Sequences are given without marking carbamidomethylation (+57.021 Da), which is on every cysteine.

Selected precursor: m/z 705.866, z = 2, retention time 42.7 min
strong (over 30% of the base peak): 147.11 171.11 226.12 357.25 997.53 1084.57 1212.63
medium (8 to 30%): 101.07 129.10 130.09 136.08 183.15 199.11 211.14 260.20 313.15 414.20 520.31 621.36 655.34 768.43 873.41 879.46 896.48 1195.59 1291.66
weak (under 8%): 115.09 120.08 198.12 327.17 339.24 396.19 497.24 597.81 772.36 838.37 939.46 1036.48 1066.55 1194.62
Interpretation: TPQSTQFTYPLK
Confidence: firm
Modified residues: none
Elemental formula: C65H99N15O20
Calculated monoisotopic mass: 1409.7191 Da
Cleavages seen: 11 of 11
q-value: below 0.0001
From protein: Nucleoporin NUP37 (SMACR_12120, A0A8S8ZJ34)
Position in protein: 11-22
Peaks accounted for:
m/z 120.08: immonium F
m/z 129.10: y1-H2O
m/z 130.09: y1-NH3
m/z 136.08: immonium Y
m/z 147.11: y1
m/z 171.11: a2
m/z 183.15: int. PL-CO
m/z 198.12: int. PQ-CO
m/z 199.11: b2
m/z 211.14: int. PL
m/z 226.12: int. PQ
m/z 260.20: y2
m/z 313.15: int. PQS
m/z 327.17: b3
m/z 339.24: y3-H2O
m/z 357.25: y3
m/z 396.19: b4-H2O
m/z 414.20: b4
m/z 497.24: b5-H2O
m/z 520.31: y4
m/z 597.81: y10-H2O++
m/z 621.36: y5
m/z 655.34: y11++
m/z 768.43: y6
m/z 772.36: b7-H2O
m/z 873.41: b8-H2O
m/z 879.46: y7-NH3
m/z 896.48: y7
m/z 997.53: y8
m/z 1066.55: y9-H2O
m/z 1084.57: y9
m/z 1194.62: y10-H2O
m/z 1195.59: y10-NH3
m/z 1212.63: y10
m/z 1291.66: y11-H2O

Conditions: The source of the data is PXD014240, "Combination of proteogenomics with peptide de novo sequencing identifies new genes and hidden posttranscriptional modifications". The specimen is from Sordaria macrospora. The digest was prepared with trypsin.